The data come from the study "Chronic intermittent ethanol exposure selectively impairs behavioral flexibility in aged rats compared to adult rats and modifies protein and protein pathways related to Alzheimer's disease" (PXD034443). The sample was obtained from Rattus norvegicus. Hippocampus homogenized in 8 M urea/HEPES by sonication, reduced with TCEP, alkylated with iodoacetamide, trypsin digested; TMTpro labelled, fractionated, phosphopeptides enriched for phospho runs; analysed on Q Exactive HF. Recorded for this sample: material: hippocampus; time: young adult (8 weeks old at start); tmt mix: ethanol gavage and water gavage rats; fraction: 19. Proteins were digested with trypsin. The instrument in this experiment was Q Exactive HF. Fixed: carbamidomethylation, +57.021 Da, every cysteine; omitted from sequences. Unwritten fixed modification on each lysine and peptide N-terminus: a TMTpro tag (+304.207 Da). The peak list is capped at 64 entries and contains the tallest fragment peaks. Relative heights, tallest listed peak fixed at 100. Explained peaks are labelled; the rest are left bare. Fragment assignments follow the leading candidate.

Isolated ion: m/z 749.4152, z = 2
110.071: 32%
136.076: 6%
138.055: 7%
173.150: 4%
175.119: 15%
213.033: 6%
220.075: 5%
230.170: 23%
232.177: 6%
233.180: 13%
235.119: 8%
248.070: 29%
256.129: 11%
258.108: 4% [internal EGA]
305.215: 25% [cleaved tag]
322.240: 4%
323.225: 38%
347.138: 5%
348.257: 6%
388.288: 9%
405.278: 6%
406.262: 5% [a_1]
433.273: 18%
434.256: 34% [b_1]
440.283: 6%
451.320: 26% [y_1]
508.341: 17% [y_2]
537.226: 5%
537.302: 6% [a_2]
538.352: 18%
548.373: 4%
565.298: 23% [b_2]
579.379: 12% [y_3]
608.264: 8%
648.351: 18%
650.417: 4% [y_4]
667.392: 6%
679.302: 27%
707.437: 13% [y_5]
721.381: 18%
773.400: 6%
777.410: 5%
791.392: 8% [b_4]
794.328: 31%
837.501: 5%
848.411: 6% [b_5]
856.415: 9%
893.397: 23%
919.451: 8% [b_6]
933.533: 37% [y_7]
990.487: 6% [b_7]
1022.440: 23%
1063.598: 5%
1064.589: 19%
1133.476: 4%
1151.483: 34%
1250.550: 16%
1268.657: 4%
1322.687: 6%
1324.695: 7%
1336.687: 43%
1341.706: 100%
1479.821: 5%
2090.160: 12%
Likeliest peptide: EMPEGAAGK (prob. 0.99)
Theoretical neutral mass: 1496.8154 Da
Precursor error: +0.3 ppm
Cleavages seen: 7 of 8
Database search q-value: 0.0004
Source protein: Very long chain fatty acid elongase 2 (Elovl2, D4A612)
Protein positions: 248-256
Order taken from the database: P3-E4